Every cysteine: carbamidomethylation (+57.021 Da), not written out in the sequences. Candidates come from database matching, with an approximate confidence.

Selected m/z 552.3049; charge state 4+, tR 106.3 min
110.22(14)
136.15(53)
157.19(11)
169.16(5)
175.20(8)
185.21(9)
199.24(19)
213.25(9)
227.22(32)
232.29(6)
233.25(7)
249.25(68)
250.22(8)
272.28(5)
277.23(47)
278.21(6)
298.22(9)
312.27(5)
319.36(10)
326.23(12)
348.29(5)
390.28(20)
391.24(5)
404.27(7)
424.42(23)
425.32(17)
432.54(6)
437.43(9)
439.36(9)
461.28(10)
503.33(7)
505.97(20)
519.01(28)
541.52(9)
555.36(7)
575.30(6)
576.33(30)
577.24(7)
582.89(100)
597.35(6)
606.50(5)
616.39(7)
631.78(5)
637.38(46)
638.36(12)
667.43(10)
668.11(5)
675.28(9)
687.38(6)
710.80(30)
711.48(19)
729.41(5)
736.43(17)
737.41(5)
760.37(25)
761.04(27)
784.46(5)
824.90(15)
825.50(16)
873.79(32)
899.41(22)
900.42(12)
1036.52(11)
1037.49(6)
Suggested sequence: YLLAPEVSALLHYVPDLHR
Conf.: high, 99%
Monoisotopic mass: 2205.1946 Da | Cleavages seen: 15 of 18 | Neutral mass: 2205.190 Da | Order taken from the database: Y1-L2, P5-E6, P15-D16
Labelled peaks:
  175.20 y1
  312.27 y2
  425.32 y3
  213.25 y3²⁺
  637.38 y5
  319.36 y5²⁺
  736.43 y6
  899.41 y7
  1036.52 y8
  519.01 y8²⁺
  575.30 y9²⁺
  631.78 y10²⁺
  667.43 y11²⁺
  710.80 y12²⁺
  760.37 y13²⁺
  873.79 y15²⁺
  582.89 y15³⁺
  277.23 b2
  390.28 b3
  461.28 b4
  687.38 b6
  437.43 b8²⁺
  157.19 y1-H2O
  249.25 a2
  824.90 y14²⁺ or b15-H2O²⁺
  110.22 imm(H)
  136.15 imm(Y)
  391.24 b3 M+1
  638.36 y5 M+1
  737.41 y6 M+1
  900.42 y7 M+1
  1037.49 y8 M+1

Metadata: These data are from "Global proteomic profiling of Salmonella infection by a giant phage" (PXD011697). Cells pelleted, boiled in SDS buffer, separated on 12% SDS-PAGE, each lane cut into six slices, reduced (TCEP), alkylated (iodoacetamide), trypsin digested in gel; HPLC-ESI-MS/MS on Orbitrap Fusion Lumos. Conditions of this sample: organism: Salmonella enterica serovar Typhimurium; material: cells; medium: M9CA medium with glucose. Digestion enzyme: trypsin. Instrument for these spectra: Orbitrap Fusion Lumos. Fragment masses are of low resolution, good to about 0.5 m/z.